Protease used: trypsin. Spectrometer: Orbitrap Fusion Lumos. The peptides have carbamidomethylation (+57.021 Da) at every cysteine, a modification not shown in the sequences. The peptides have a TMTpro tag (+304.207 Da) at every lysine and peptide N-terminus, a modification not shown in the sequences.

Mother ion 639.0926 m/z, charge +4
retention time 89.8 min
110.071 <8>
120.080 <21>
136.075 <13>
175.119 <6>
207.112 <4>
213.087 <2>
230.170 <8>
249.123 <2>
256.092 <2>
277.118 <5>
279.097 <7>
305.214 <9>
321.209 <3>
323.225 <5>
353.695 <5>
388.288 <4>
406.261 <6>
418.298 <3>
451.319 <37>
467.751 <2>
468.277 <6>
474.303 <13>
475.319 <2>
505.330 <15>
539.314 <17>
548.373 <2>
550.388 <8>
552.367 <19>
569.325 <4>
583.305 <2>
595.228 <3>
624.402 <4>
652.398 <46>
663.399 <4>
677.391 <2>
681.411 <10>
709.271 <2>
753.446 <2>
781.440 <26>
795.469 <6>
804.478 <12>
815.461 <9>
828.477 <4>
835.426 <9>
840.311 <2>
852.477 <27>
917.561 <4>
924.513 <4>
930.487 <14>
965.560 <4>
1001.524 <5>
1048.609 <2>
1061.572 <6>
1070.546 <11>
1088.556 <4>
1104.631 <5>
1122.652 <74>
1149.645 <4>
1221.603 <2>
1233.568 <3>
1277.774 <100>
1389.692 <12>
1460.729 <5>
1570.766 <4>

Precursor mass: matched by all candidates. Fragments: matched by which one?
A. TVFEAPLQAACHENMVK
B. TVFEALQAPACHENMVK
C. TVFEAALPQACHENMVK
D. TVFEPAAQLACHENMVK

Select B (TVFEALQAPACHENMVK). b and y ions matched in the spectrum: 11 for A, 14 for B, 11 for C and 10 for D.

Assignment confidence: 99%
Peaks accounted for: b3 (652.398), y1 (451.319), b5 (852.477), b4 (781.440), imm F (120.080), b2 (505.330), y9 (1389.692), whole tag (305.214), imm H (110.071), y2 (550.388), b1 (406.261), y6 (1061.572), y4 (795.469), y10 (1460.729), b6 (965.560), y11-H2O (1570.766), a3 (624.402), y5 (924.513), internal-PACHE (595.228), y7 (1221.603), a4 (753.446), internal-PACHEN (709.271)